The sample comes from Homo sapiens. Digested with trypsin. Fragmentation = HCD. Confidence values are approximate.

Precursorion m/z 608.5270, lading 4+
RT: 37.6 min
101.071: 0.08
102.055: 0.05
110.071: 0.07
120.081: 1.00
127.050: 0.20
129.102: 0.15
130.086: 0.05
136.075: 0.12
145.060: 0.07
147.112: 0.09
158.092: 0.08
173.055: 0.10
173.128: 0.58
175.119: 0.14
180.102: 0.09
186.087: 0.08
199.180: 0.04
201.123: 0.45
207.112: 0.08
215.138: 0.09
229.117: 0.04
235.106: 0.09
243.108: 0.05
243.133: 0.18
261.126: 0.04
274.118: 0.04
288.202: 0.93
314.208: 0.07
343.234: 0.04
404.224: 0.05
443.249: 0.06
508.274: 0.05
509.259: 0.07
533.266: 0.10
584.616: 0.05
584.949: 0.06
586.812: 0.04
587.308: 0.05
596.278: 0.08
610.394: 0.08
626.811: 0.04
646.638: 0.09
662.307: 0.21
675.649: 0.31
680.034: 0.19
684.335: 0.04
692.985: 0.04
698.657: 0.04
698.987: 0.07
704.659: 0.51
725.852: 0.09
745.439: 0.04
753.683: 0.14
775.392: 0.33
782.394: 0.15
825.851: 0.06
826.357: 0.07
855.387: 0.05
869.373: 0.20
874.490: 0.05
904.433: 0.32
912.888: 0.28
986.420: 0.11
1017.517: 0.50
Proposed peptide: GDFSSANNRDN(deam)TYNRVSEDLR [possible]; GDFSSANN(deam)RDNTYNRVSEDLR [unlikely]; GDFSSAN(deam)NRDNTYNRVSEDLR [unlikely]; GDFSSANNRDNTYN(deam)RVSEDLR [unlikely]
Too few site-determining ions to place the modification firmly.
Taxon: Homo sapiens
Precursor neutral mass: 2430.079 Da
Interpreted peaks (first sequence): y1 +R (175.12), y2 +L (288.20), y10^2 (626.81), y11^2 +N(deam) (684.34), y14^3 +NRD (584.95), y16^3 +AN (646.64), y17^3 +S (675.65), y18^3 +S (704.66), y19^3 +F (753.68), b2 +GD (173.06), y1-NH3 (158.09), a2 (145.06), immonium E (102.06), immonium F (120.08), immonium Y (136.08)
Looks chimeric with: TVLELEETQR (2+), giving b2 (201.12), b3 (314.21), y3 (404.22), b4 (443.25), y4 (533.27), y5 (662.31), y6 (775.39), y7 (904.43), y8 (1017.52)